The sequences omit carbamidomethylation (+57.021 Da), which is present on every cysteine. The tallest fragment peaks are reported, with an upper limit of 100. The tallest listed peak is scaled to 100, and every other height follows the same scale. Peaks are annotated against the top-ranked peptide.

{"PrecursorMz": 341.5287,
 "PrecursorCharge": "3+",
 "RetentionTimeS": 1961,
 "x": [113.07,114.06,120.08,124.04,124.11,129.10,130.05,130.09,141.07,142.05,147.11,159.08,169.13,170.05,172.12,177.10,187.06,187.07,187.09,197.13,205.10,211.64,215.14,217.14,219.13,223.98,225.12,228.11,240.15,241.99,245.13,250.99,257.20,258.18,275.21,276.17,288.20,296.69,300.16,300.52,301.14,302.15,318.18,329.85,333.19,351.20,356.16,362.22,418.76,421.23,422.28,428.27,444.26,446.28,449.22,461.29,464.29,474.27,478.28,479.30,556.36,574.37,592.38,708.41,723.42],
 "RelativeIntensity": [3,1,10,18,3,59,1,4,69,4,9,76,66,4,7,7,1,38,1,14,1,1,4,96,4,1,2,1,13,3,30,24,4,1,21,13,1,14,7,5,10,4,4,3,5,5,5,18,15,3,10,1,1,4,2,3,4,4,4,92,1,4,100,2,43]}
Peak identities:
592.38 y5+
217.14 LM-CO internal
479.30 y4+
159.08 a2+
129.10 y1-H2O+
723.42 y6+
187.07 b2+
245.13 LM internal
275.21 y2+
362.22 y6++
418.76 y7++
296.69 y5++
276.17 FK internal
240.15 y4++
120.08 F immonium
422.28 y3+
147.11 y1+
300.16 b3+
177.10 GF-CO internal
333.19 GFK internal
474.27 y8-H2O++
318.18 IGF internal
130.09 y1-NH3+
257.20 y2-H2O+
446.28 IGFK internal
302.15 MIG internal
461.29 y4-H2O+
449.22 MIGF internal
211.64 y3++
205.10 GF internal
258.18 y2-NH3+
Sequences that fit:
- GELMIGFKK: 99%
Modified residues: none; Elemental formula: C47H79N11O12S; Theoretical neutral mass: 1021.5630 Da; Mass error: +1.2 ppm; Bond coverage: 7 of 8; Protein: Testis-expressed protein 9 (TEX9, Q8N6V9); Order not shown by the fragments: G1-E2

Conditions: The biological material was derived from Homo sapiens. Proteolysis was carried out with trypsin. Frag. method: HCD.